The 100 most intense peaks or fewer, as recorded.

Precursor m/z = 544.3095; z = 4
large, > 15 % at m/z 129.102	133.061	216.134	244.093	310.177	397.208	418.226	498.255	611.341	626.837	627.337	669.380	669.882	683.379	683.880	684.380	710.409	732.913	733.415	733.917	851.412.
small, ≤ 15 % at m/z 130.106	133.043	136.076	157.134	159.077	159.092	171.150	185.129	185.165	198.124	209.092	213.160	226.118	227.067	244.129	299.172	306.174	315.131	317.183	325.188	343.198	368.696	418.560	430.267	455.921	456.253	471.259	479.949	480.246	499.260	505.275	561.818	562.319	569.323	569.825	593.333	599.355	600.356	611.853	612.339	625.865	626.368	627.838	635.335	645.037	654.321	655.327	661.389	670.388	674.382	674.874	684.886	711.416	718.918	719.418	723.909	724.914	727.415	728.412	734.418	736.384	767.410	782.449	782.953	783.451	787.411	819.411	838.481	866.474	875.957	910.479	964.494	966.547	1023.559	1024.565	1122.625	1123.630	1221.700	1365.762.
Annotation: 310.177 (y2 +KY), 397.208 (y3 +S), 498.255 (y4 +T), 611.341 (y5 +I), 306.174 (y5^2), 710.409 (y6 +V), 244.129 (b2 +DK), 343.198 (b3 +V), 471.259 (b5 +GA), 599.355 (b6 +K), 569.323 (b11^2), 626.837 (b12^2 +D), 418.226 (b12^3), 1365.762 (b13 +L), 683.379 (b13^2), 455.921 (b13^3), 732.913 (b14^2 +V), 782.449 (b15^2 +V), 480.246 (y4-H2O), 593.333 (y5-H2O), 226.118 (b2-H2O), 325.188 (b3-H2O), 723.909 (b14-H2O^2), 216.134 (a2), 185.165 (int(LV-CO)), 213.160 (int(LV)), 299.172 (int(TSK-H2O)), 317.183 (int(TSK)), 430.267 (int(ITSK)), 654.321 (int(PGREVD)), 136.076 (Imm-Y), 418.560 (b12^3+i), 456.253 (b13^3+i), 499.260 (y4+i), 569.825 (b11^2+i), 600.356 (b6+i), 612.339 (y5+i), 627.337 (b12^2+i), 627.838 (b12^2+2i), 655.327 (int(PGREVD)+i), 683.880 (b13^2+i), 684.380 (b13^2+2i), 684.886 (b13^2+3i), 711.416 (y6+i), 733.415 (b14^2+i), 733.917 (b14^2+2i), 734.418 (b14^2+3i), 782.953 (b15^2+i), 783.451 (b15^2+2i)
Best hit: DKVGAKPGREVDLVVITSKY, probability 98%
Precursor error: -0.8 ppm; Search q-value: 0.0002; From protein: Protein 4.1 homolog isoform X1 (LOC113494423, A0A7E5VJS5); Organism: Trichoplusia ni; Order not shown by the fragments: D1-K2, G4-A5, P7-V11, K19-Y20

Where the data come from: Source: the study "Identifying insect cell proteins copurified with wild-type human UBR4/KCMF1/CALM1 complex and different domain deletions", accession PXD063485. The material is from Trichoplusia ni. Experimental condition: strain: High Five cells; material: purified recombinant human UBR4/KCMF1/CALM1 complex with copurified insect proteins; extract: HisTrap affinity and size-exclusion purification. Cleaved with Asp-N. Instrument and fragmentation method: Orbitrap Exploris 480, HCD.